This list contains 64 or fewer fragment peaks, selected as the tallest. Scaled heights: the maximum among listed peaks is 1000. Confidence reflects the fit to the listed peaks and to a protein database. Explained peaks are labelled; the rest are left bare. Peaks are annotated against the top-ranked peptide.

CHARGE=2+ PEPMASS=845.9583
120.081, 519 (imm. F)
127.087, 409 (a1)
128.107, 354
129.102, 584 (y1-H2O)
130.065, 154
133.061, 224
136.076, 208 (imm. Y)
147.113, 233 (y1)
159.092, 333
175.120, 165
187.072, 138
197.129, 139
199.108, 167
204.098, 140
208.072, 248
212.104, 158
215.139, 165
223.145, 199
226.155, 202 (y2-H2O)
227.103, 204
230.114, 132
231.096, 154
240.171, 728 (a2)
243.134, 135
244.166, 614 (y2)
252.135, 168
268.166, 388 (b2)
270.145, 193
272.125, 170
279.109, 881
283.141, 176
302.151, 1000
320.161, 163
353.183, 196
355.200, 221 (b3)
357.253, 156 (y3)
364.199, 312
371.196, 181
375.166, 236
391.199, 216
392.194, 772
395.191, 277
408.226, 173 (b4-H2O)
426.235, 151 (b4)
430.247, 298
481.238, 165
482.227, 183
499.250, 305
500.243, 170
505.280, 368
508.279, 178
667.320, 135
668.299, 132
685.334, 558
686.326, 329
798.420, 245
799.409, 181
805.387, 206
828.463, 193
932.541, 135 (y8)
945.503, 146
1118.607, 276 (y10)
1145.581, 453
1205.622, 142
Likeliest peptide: (+26.02)-QLSAFGEYVAEILPK
ID confidence: fairly high, 90%
Mods: an acetaldehyde adduct on the N-terminus
Calculated monoisotopic mass: 1689.8978 Da
Explained intensity: 28%
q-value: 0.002
Taxon: Homo sapiens
Order not shown by the fragments: Q1-L2, G6-E7, Y8-I12

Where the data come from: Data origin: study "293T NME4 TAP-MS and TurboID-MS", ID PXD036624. Sample: Homo sapiens. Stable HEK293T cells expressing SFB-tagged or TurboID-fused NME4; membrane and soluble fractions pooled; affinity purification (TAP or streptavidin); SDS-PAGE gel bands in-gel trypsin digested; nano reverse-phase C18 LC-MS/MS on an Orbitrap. Proteins were subjected to digestion with trypsin. For these measurements the instrument was Q Exactive HF and fragmentation was done by HCD.